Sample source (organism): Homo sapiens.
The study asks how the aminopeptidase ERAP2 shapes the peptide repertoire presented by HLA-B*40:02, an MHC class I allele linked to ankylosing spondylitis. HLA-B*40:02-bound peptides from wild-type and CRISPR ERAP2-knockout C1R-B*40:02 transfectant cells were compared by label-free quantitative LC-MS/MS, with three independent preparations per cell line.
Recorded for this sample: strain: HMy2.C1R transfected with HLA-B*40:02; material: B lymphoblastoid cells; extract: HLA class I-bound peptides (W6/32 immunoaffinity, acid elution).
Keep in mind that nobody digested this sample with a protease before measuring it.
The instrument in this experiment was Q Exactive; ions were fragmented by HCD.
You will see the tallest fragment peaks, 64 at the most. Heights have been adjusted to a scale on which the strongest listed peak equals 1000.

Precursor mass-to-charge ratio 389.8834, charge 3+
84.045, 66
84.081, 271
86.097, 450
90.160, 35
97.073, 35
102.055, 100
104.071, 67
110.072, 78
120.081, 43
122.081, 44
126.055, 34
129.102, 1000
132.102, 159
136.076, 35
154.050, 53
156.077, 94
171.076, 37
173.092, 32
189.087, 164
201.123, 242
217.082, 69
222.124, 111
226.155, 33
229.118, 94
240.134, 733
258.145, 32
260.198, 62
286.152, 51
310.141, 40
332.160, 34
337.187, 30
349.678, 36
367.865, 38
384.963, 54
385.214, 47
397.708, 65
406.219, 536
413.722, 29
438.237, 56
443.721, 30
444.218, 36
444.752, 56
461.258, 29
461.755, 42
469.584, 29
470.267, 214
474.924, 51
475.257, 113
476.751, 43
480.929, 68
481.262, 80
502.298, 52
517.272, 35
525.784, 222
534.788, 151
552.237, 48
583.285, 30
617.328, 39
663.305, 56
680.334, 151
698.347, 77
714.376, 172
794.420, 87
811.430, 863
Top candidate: VEKPPDNQKL
Certainty: 0.99
Formula: C51H86N14O17; Mass error: -1.0 ppm; Share of listed intensity explained: 62%; Backbone bonds with an ion: 8 of 9; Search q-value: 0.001; Source protein: THO complex subunit 2 (THOC2, Q8NI27); Taxon: Homo sapiens; Precursor neutral mass: 1166.628 Da; Residues the ladder does not order: N7-Q8
Marked peaks: [(811.430, "y7"), (240.134, "int EK-H2O"), (406.219, "y7++"), (86.097, "imm. L/I"), (84.081, "imm. K-NH3"), (201.123, "a2"), (525.784, "y9-H2O++"), (470.267, "y8++"), (714.376, "y6"), (132.102, "y1"), (534.788, "y9++"), (680.334, "int PPDNQK"), (102.055, "imm. E"), (229.118, "b2"), (84.045, "imm. E-H2O"), (397.708, "y7-NH3++"), (260.198, "y2"), (438.237, "int KPPD"), (502.298, "y4"), (461.755, "y8-NH3++"), (310.141, "int PPD"), (617.328, "y5"), (226.155, "int KP"), (258.145, "int EK"), (583.285, "int PDNQK"), (461.258, "y8-H2O++")]